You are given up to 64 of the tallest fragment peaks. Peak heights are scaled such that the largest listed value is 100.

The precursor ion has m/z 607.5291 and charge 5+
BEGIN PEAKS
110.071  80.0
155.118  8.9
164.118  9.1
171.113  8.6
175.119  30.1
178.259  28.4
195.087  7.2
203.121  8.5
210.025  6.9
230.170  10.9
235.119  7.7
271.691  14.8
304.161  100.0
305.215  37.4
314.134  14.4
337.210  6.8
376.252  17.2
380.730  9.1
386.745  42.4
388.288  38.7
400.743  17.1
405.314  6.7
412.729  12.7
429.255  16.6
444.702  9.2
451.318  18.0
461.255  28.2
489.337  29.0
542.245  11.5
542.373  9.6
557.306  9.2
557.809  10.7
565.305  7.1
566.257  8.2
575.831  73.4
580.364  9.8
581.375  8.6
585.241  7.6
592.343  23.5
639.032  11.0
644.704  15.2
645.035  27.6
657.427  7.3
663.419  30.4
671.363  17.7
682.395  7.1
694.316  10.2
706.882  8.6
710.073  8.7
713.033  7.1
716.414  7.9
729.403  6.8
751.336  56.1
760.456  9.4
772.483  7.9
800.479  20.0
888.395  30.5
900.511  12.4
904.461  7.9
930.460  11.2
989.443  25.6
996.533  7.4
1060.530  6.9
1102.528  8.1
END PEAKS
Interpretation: VMK(tmtpro)HPTDLDASK(tmtpro)ITHGQFDER 99%
Modifications: a TMTpro tag on K3 and a TMTpro tag on K12; Molecular formula: C120[13C]14H215N33[15N]4O40S; Calculated mass: 3032.5999 Da; Intensity explained: 54%; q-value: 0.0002; Protein match: Creatine kinase S-type, mitochondrial (Ckmt2, Q6P8J7); Order taken from the database: V1-K3, T6-D7, S11-K12, F18-D19
Fragment ions:
110.071,immonium H
175.119,y1
195.087,internal HG
203.121,a2
235.119,internal HP
304.161,y2
305.215,whole tag
314.134,internal PTD
400.743,b4++
444.702,y7++
542.245,internal PTDLD
557.306,b7++
557.809,b7++ isotope
566.257,y4
644.704,b12+++
645.035,b12+++ isotope
663.419,b3
671.363,b9++
682.395,b13+++
694.316,y5
706.882,b10++
713.033,y16+++
751.336,y6
772.483,a4
800.479,b4
888.395,y7
904.461,y13++
989.443,y8
1060.530,y16-NH3++
1102.528,y9

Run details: Organism of origin: Mus musculus. Sample conditions: material: heart. Proteolysis: trypsin. Acquisition: HCD on Orbitrap Fusion Lumos.